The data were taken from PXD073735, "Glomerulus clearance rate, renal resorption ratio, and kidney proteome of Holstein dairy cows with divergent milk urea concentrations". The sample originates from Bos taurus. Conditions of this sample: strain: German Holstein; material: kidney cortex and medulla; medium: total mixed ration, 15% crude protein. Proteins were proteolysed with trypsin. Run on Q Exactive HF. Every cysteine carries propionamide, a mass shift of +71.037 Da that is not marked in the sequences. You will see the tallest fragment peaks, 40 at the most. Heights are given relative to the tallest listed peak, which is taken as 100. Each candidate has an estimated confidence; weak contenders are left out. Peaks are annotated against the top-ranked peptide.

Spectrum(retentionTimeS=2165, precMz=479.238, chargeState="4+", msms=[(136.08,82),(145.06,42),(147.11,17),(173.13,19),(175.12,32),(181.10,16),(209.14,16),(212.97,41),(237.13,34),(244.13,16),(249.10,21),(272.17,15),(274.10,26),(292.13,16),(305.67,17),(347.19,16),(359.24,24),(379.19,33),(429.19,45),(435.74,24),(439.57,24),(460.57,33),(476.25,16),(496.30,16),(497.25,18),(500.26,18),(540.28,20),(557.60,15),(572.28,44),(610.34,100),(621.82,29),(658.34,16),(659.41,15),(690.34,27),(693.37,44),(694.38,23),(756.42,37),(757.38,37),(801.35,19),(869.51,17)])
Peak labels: [(175.12, "y1"), (359.24, "y3"), (496.30, "y4"), (610.34, "y6"), (305.67, "y6^2"), (757.38, "y7"), (379.19, "y7^2"), (435.74, "y8^2"), (500.26, "y9^2"), (572.28, "y11^2"), (621.82, "y12^2"), (690.34, "y13^2"), (460.57, "y13^3"), (557.60, "y15^3"), (145.06, "b2"), (244.13, "b3"), (347.19, "y7-CH4SO^2"), (540.28, "y11-CH4SO^2"), (658.34, "y13-CH4SO^2"), (209.14, "internal-HV-CO"), (237.13, "internal-HV"), (274.10, "internal-SGE"), (292.13, "internal-YQ"), (429.19, "internal-YQH"), (136.08, "immonium Y")]
Hits:
1. SGVYQHVSGEIM(+15.99)GGHAIR 99%
Modified residues: oxidation on M12 | Chemical formula: C81H128N26O26S | Theoretical neutral mass: 1912.9214 Da | Share of listed intensity explained: 69% | Taxon: Bos taurus | Observed mass: 1912.923 Da